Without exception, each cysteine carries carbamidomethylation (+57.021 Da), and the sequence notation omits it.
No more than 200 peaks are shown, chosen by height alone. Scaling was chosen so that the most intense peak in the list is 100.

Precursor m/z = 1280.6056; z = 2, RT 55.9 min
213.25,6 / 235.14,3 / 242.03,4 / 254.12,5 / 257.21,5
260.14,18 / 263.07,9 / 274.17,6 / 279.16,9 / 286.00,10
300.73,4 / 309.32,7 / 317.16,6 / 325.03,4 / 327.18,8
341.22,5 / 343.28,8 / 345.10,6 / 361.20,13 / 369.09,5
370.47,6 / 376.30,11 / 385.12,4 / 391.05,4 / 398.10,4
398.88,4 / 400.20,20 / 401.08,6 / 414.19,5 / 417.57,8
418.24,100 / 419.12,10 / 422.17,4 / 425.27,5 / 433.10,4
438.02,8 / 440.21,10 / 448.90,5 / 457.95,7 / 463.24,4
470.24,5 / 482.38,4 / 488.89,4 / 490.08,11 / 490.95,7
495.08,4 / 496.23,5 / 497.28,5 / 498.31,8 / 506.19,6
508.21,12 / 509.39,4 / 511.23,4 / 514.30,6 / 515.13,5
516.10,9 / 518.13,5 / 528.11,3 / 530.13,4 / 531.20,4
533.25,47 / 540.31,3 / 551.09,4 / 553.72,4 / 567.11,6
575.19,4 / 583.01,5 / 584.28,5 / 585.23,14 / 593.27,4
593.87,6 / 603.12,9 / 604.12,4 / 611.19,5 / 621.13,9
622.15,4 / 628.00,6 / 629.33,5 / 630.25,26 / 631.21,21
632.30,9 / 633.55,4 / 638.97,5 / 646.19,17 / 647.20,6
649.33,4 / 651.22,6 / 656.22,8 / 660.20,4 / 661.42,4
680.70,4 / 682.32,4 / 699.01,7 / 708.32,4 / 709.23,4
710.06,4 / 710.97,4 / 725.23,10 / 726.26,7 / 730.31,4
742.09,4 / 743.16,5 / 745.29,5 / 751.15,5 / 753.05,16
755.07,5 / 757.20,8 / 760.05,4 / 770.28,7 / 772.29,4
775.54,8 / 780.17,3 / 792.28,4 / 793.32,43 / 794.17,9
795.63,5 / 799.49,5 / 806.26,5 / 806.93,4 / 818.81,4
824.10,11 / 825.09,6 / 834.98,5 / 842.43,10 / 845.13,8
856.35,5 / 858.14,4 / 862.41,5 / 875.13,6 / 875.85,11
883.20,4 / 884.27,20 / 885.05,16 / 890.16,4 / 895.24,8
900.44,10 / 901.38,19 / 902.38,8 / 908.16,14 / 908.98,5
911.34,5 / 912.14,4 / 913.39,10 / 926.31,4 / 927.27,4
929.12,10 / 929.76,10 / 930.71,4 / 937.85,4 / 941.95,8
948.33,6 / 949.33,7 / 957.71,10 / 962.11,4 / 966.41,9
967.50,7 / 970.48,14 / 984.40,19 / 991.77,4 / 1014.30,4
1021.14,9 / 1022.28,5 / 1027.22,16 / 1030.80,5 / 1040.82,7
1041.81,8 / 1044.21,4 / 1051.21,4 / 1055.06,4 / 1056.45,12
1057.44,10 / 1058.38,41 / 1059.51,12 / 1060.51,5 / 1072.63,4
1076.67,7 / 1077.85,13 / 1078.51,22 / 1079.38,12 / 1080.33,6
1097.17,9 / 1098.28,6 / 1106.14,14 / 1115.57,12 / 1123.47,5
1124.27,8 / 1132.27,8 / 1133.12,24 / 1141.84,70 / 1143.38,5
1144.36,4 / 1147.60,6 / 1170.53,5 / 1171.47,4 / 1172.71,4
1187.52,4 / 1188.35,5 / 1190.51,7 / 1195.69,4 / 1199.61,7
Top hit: YDAGTLGNHEFNYGLDFLDGTIK (confidence 99%)
Molecular formula: C116H166N28O38 | Precursor mass error: +1.9 ppm | Matched intensity: 33% | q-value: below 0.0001 | Species: Bacillus subtilis | Neutral mass: 2559.197 Da | Order not fixed by the main ion series: Y1-D2, G4-T5, G7-N8, H9-E10, F11-Y13, G14-D16, I22-K23
Peak annotations: 260.14: y2, 279.16: b2, 361.20: y3, 400.20: y4-H2O, 401.08: y4-H2O 13C, 418.24: y4, 419.12: y4 13C, 490.08: b5-H2O, 508.21: b5, 509.39: b5 13C, 533.25: y5, 593.27: a6, 621.13: b6 or y11++, 646.19: y6, 647.20: y6 13C, 792.28: b8, 793.32: y7, 794.17: y7 13C, 901.38: a9, 911.34: b9-H2O, 970.48: y17++, 1058.38: b10, 1059.51: b10 13C, 1078.51: y10, 1079.38: y10 13C, 1106.14: y20++, 1141.84: y21++

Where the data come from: Organism(s): Bacillus subtilis subsp. subtilis NCIB 3610 = ATCC 6051 = DSM 10. Recorded for this sample: strain: NCIB 3610; material: pellicle biofilm cells; time: 28 h. Digestion: trypsin. MS2 fragmentation method: HCD. The fragment scans are low resolution (about ±0.5 m/z).